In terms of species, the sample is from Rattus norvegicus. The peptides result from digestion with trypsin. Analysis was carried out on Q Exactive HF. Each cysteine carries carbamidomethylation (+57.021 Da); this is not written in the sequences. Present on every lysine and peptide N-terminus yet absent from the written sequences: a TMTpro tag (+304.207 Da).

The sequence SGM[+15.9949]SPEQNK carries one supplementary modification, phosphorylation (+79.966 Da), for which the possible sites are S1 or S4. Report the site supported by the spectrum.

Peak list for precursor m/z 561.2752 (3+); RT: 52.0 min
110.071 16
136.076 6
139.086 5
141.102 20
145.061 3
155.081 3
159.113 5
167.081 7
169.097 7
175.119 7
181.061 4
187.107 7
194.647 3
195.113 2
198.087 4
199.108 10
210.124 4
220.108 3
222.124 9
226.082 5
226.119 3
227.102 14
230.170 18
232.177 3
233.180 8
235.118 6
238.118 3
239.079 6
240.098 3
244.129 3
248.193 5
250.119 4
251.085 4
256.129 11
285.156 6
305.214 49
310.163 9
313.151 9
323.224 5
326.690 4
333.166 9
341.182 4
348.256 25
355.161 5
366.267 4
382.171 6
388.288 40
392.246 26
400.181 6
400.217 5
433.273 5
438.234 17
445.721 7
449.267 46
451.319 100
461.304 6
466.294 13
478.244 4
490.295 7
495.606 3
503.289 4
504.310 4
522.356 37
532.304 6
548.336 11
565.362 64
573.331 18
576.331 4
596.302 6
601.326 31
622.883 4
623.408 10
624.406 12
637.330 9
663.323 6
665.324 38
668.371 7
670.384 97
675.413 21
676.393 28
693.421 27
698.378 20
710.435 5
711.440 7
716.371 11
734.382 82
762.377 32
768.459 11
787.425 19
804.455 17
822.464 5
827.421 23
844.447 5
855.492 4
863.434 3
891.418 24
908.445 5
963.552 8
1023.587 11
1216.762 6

It is on S4, making the peptide SGM[+15.9949]S[+79.9663]PEQNK. There is a fit between b1 at 392.246, b2 at 449.267 and b3 at 596.302 and S4, and none between b1 at 392.246, b2 at 449.267 and b3 at 596.302 and S1.

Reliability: 0.99
Peak annotations: 451.319 (y1), 565.362 (y2), 305.214 (cleaved tag), 449.267 (b2), 665.324 (b4-H3PO4), 762.377 (b5-H3PO4), 676.393 (y3-NH3), 693.421 (y3), 392.246 (b1), 891.418 (b6-H3PO4), 675.413 (y3-H2O), 804.455 (y4-H2O), 548.336 (y2-NH3), 596.302 (b3), 532.304 (b3-CH4SO), 822.464 (y4), 355.161 (PEQ internal)